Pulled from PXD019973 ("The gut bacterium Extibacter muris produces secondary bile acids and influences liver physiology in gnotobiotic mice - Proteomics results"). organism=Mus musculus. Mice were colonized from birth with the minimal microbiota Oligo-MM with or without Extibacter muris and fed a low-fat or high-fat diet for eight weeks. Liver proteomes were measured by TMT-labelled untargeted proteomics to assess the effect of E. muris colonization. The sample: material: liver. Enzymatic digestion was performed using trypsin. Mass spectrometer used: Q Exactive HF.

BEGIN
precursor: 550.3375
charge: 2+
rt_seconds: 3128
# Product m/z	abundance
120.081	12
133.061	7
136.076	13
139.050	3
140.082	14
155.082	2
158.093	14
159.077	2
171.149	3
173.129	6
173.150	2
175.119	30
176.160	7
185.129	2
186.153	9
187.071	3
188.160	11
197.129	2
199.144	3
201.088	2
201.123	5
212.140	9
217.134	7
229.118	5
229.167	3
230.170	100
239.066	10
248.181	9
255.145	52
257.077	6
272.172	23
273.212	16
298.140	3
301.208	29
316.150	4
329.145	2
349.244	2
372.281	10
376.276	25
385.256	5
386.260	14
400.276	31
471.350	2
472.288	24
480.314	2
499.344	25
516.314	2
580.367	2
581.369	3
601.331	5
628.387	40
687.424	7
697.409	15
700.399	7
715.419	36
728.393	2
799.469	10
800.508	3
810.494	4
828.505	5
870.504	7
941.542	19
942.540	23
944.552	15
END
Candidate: [+229.1629]-AVVESLPR
Posterior probability: 99%
PTMs: a TMT 6/10/11-plex tag on the N-terminus | Chemical formula: C46[13C]4H87N12[15N]O14 | Monoisotopic mass: 1098.6600 Da | Precursor error: +0.4 ppm | Matched intensity: 67% | Bond coverage: 7 of 7 | Taxon: Mus musculus | Observed mass: 1098.660 Da
Assignments:
m/z 158.09: y1-NH3
m/z 171.15: VV-CO internal
m/z 173.13: SL-CO internal
m/z 175.12: y1
m/z 199.14: VV internal
m/z 201.12: SL internal
m/z 229.12: VE internal
m/z 230.17: whole tag
m/z 255.15: y2-NH3
m/z 272.17: y2
m/z 273.21: a1
m/z 298.14: VES-H2O internal
m/z 301.21: b1
m/z 316.15: VES internal
m/z 372.28: a2
m/z 385.26: y3
m/z 400.28: b2
m/z 471.35: a3
m/z 472.29: y4
m/z 499.34: b3
m/z 601.33: y5
m/z 628.39: b4
m/z 687.42: a5
m/z 697.41: b5-H2O
m/z 700.40: y6
m/z 715.42: b5
m/z 799.47: y7
m/z 800.51: a6
m/z 810.49: b6-H2O
m/z 828.51: b6